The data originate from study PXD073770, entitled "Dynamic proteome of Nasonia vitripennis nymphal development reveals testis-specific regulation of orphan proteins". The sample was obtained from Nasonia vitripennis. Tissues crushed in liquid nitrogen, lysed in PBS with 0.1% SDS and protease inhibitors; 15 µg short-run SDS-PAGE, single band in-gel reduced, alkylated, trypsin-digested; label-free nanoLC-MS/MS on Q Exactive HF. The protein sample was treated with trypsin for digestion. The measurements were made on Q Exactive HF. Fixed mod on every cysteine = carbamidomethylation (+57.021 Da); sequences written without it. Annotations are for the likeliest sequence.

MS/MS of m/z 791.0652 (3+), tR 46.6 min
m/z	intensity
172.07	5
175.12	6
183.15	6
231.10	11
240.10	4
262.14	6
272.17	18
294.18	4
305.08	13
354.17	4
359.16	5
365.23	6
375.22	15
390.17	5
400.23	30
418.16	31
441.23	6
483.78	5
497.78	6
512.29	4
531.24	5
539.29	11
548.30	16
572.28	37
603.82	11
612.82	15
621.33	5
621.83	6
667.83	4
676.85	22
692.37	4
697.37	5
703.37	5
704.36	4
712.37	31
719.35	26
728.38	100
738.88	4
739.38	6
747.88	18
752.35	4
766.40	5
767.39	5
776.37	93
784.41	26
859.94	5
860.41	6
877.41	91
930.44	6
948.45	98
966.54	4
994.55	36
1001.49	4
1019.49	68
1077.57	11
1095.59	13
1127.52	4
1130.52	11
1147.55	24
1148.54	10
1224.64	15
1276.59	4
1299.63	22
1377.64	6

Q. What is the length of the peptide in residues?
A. 23 residues in total.

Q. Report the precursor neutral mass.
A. 2370.174 Da, from (m/z − 1.00728) × 3.

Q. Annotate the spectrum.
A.
y1	175.12
int TE	231.10
y2	272.17
int TEQ	359.16
b3	365.23
y3	400.23
b9^2	441.23
b10^2	497.78
b4	512.29
b11-H2O^2	539.29
b11^2	548.30
y5	572.28
b12-H2O^2	603.82
b12^2	612.82
b13^2	676.85
b7	697.37
b14-H2O^2	703.37
b14^2	712.37
y6	719.35
b15-H2O^2	738.88
b15-NH3^2	739.38
b15^2	747.88
b8-H2O	766.40
b8-NH3	767.39
y7	776.37
b8	784.41
y8	877.41
y19^2	930.44
y9	948.45
b10	994.55
y10-H2O	1001.49
y10	1019.49
b11-H2O	1077.57
b11	1095.59
y11-NH3	1130.52
y11	1147.55
b12	1224.64
y12	1276.59
y13	1377.64

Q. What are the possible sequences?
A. KVHFAGGSPLTEQAATGFGDQPR
Confidence: 99%

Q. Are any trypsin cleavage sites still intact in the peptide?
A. The peptide has 1, after K1.

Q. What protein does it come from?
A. Motile sperm domain-containing protein 2 (A0A7M6UF45), residues 257 to 279.

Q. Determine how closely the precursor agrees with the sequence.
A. m/z calculated: 791.0645. Resulting error: +0.9 ppm.